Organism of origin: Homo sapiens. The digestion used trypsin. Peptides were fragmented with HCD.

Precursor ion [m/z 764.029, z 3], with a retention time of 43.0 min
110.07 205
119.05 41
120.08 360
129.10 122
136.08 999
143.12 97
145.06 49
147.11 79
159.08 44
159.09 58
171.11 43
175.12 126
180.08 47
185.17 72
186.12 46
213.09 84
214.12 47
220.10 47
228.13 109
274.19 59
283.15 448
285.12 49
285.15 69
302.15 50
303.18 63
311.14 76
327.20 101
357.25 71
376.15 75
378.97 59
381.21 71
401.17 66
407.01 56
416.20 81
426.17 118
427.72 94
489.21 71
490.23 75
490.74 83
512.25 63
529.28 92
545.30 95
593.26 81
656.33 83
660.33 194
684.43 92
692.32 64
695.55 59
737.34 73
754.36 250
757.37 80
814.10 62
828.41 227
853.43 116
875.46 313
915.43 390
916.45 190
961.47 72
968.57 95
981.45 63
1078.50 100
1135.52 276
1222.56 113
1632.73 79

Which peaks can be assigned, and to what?
147.11,y1
381.21,y3
285.15,y5 2+
656.33,y6
757.37,y7
828.41,y8
1078.50,y10
1135.52,y11
1222.56,y12
180.08,b1
754.36,b7
853.43,b8
129.10,y1-H2O
490.23,b10-H2O 2+
145.06,int GS
159.08,int AS
110.07,immonium H
120.08,immonium F
136.08,immonium Y
490.74,b10-H2O 2+ M+1

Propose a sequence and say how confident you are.
[Acetyl]-HGSMVSLVSGASGYSATSTSSFK (0.99)

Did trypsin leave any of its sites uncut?
None were missed.

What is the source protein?
Ceramide transfer protein (CERT1, Q9Y5P4), residues 130 to 152.

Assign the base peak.
The peak at m/z 136.08 is assigned to immonium Y, which represents the immonium ion of tyrosine.